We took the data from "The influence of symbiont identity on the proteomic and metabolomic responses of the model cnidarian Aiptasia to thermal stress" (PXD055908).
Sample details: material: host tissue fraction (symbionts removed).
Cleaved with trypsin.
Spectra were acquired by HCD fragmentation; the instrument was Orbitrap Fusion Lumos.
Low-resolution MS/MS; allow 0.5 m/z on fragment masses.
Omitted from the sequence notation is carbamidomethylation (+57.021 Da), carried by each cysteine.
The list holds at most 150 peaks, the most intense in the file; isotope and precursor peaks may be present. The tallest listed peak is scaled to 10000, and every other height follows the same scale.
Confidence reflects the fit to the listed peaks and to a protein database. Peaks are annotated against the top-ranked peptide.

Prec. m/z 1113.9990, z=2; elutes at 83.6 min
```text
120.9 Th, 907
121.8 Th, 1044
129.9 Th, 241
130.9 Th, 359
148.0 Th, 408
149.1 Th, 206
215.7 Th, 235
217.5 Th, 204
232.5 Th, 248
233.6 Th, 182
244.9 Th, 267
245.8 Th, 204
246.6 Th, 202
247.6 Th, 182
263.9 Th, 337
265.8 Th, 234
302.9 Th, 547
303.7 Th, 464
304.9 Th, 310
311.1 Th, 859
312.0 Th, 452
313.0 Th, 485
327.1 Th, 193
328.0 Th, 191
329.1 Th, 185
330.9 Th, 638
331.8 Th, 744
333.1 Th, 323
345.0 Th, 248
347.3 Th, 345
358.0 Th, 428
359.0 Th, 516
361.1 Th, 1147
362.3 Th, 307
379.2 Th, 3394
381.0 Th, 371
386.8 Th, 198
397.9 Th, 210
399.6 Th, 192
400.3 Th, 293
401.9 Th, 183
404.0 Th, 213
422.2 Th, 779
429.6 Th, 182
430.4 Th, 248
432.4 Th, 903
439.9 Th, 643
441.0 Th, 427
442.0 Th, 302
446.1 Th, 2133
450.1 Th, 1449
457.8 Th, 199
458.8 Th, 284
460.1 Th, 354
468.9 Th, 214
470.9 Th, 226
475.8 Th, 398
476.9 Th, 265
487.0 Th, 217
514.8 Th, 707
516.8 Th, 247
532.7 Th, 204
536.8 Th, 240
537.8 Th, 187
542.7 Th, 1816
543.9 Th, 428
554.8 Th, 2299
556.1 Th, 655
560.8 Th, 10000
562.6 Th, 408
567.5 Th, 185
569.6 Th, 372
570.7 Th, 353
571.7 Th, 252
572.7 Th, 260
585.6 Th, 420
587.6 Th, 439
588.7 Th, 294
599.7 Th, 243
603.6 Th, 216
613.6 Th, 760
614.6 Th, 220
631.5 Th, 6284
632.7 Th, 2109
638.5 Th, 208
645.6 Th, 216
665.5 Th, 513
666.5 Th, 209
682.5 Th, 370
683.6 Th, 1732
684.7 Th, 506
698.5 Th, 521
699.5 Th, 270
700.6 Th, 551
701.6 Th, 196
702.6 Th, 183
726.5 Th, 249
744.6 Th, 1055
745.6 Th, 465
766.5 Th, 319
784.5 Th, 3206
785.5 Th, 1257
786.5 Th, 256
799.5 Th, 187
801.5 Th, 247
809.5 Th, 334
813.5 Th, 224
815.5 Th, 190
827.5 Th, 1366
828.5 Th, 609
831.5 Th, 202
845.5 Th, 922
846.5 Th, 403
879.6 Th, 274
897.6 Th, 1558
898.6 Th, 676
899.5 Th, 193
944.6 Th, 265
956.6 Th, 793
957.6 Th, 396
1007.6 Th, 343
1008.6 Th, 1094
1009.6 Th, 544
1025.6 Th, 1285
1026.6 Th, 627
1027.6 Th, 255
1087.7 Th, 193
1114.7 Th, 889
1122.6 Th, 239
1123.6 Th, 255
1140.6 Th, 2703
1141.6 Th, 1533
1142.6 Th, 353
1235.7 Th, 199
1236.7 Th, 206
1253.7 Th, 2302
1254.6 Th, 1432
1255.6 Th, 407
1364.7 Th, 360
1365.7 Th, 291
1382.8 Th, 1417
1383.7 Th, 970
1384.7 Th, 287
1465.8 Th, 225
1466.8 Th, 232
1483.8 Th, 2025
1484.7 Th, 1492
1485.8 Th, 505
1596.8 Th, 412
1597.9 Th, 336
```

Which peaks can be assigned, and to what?
784.5 (y6), 897.6 (y7), 1025.6 (y8), 1140.6 (y9), 1253.7 (y10), 1382.8 (y11), 1483.8 (y12), 1596.8 (y13), 631.5 (b6), 744.6 (b7), 845.5 (b8), 1087.7 (b10), 766.5 (y6-H2O), 879.6 (y7-H2O), 1007.6 (y8-H2O), 1008.6 (y8-NH3), 1122.6 (y9-H2O), 1123.6 (y9-NH3), 1235.7 (y10-H2O), 1236.7 (y10-NH3), 1364.7 (y11-H2O), 1465.8 (y12-H2O), 1466.8 (y12-NH3), 726.5 (b7-H2O), 827.5 (b8-H2O), 956.6 (b9-H2O), 632.7 (b6 iso1), 745.6 (b7 iso1), 785.5 (y6 iso1), 846.5 (b8 iso1), 898.6 (y7 iso1), 1009.6 (y8-NH3 iso1), 1026.6 (y8 iso1), 1141.6 (y9 iso1), 1254.6 (y10 iso1), 1383.7 (y11 iso1), 1484.7 (y12 iso1), 1597.9 (y13 iso1)

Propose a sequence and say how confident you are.
- (-17.03)-QAFDDALTELDQLTEDEYK: 99%

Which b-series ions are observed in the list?
b6, b7, b8 and b10.